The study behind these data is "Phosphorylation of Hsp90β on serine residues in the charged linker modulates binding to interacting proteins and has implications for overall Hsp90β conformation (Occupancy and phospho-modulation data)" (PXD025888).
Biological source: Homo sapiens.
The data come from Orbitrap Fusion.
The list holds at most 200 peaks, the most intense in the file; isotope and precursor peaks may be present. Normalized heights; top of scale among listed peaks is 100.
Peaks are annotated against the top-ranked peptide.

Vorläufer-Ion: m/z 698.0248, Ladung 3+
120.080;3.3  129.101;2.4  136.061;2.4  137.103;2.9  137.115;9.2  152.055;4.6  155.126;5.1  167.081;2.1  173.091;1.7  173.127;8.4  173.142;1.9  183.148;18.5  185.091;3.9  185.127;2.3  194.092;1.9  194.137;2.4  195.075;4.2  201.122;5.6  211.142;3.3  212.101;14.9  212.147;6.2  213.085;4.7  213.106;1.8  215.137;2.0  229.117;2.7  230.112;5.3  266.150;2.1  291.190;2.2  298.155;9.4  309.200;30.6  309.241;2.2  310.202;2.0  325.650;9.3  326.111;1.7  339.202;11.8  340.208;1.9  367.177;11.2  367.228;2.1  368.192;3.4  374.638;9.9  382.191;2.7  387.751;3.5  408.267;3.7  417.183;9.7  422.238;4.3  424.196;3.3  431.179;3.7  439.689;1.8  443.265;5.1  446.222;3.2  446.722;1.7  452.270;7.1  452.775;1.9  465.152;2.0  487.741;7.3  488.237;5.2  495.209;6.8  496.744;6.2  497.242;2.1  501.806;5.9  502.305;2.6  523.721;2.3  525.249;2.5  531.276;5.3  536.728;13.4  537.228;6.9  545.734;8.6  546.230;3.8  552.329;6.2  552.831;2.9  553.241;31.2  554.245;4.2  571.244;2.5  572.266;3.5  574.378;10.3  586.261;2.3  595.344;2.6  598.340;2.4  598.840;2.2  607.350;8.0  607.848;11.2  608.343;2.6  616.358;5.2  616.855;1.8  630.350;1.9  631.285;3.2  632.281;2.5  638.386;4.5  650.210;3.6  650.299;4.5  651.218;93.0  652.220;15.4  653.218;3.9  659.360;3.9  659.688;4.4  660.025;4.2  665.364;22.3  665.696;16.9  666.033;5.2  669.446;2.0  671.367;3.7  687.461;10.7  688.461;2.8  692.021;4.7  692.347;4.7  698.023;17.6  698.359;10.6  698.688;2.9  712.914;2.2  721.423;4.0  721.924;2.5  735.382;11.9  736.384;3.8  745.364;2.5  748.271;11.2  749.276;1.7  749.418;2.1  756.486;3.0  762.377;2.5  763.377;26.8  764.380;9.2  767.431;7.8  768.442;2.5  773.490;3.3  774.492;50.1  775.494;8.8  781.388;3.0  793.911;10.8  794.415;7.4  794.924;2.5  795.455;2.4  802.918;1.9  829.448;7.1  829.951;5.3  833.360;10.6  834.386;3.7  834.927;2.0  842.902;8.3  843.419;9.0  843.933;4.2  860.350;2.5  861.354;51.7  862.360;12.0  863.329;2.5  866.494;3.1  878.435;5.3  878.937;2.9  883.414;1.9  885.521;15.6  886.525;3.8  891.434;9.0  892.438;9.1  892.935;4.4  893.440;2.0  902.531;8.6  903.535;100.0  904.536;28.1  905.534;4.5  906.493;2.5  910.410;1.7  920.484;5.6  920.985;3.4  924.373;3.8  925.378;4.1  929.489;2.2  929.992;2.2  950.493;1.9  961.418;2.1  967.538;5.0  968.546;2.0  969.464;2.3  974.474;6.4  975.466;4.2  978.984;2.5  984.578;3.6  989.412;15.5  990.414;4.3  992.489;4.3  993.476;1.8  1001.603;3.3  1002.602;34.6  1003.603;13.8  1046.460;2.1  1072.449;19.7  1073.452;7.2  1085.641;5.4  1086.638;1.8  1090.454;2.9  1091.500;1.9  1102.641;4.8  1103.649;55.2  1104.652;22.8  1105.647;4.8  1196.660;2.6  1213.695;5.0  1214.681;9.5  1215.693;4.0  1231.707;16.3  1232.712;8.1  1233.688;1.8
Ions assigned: 137.115 is y1-H2O, 155.126 is y1, 173.127 is int TV-CO, 183.148 is int PI-CO, 194.137 is y2-H2O, 201.122 is int TV, 211.142 is int PI, 212.101 is int QT-H2O, 212.147 is y2, 213.106 is int QT-H2O isotope, 229.117 is int VE, 230.112 is int QT, 291.190 is y3-H2O, 298.155 is b2, 309.200 is y3, 310.202 is y3 isotope, 325.650 is b6-H3PO4++, 326.111 is b5++, 339.202 is int PIQ, 340.208 is int PIQ isotope, 367.177 is b3-H3PO4, 367.228 is int SIR(+10), 374.638 is b6++, 382.191 is b7-H3PO4++, 387.751 is y7++, 408.267 is y4, 424.196 is b4-H3PO4, 431.179 is b7++, 443.265 is y8-H2O++, 446.222 is b8-H3PO4++, 446.722 is b8-H3PO4++ isotope, 452.270 is y8++, 452.775 is y8++ isotope, 465.152 is b3, 495.209 is b8++, 496.744 is b9-H3PO4++, 497.242 is b9-H3PO4++ isotope, 501.806 is y9++, 502.305 is y9++ isotope, 536.728 is b9-H2O++, 537.228 is b9-H2O++ isotope, 545.734 is b9++, 546.230 is b9++ isotope, 552.329 is y10++, 552.831 is y10++ isotope, 553.241 is b5-H3PO4, 554.245 is b5-H3PO4 isotope, 574.378 is y5, 586.261 is b10-H2O++, 607.350 is y11-H2O++, 607.848 is y11-NH3++, 608.343 is y11-NH3++ isotope, 616.358 is y11++, 616.855 is y11++ isotope, 650.299 is b6-H3PO4, 651.218 is b5, 652.220 is b5 isotope, 653.218 is b5 2nd isotope, 665.364 is precursor-H3PO4+++, 665.696 is precursor-H3PO4+++ isotope, 666.033 is precursor-H3PO4+++ 2nd isotope, 687.461 is y6, 688.461 is y6 isotope, 692.021 is precursor-H2O+++, 692.347 is precursor-H2O+++ isotope, 698.023 is precursor+++, 698.359 is precursor+++ isotope, 698.688 is precursor+++ 2nd isotope, 712.914 is y13-NH3++, 721.423 is y13++, 721.924 is y13++ isotope, 748.271 is b6, 749.276 is b6 isotope, 756.486 is y7-H2O, 763.377 is b7-H3PO4, 764.380 is b7-H3PO4 isotope, 774.492 is y7, 775.494 is y7 isotope, 793.911 is b14-H3PO4++, 794.415 is b14-H3PO4++ isotope, 794.924 is b14-H3PO4++ 2nd isotope, 833.360 is a7, 834.386 is b14-NH3++, 842.902 is b14++, 861.354 is b7, 862.360 is b7 isotope, 885.521 is y8-H2O, 886.525 is y8-H2O isotope, 891.434 is b8-H3PO4, 892.438 is b15++, 892.935 is b15++ isotope, 893.440 is b15++ 2nd isotope, 903.535 is y8, 904.536 is y8 isotope, 905.534 is y8 2nd isotope, 920.484 is b17-H3PO4++, 920.985 is b17-H3PO4++ isotope, 961.418 is a8, 969.464 is b17++, 989.412 is b8, 990.414 is b8 isotope, 992.489 is b9-H3PO4, 993.476 is b9-H3PO4 isotope, 1002.602 is y9, 1003.603 is y9 isotope, 1072.449 is b9-H2O, 1073.452 is b9-H2O isotope, 1085.641 is y10-H2O, 1086.638 is y10-H2O isotope, 1090.454 is b9, 1103.649 is y10, 1104.652 is y10 isotope, 1105.647 is y10 2nd isotope, 1213.695 is y11-H2O, 1214.681 is y11-NH3, 1215.693 is y11-NH3 isotope, 1231.707 is y11, 1232.712 is y11 isotope
Proposed peptide: R(+10)MS(ph)GEPIQTVESIR(+10)VPGK(+8) (very strong)
PTMs: a heavy SILAC label on R1, phosphorylation on S3, a heavy SILAC label on R14 and a heavy SILAC label on K18
Calculated monoisotopic mass: 2091.0542 Da
Cleavages seen: 15 of 17
Measured neutral mass: 2091.053 Da
Residues whose order the peaks leave open: R1-M2, G4-E5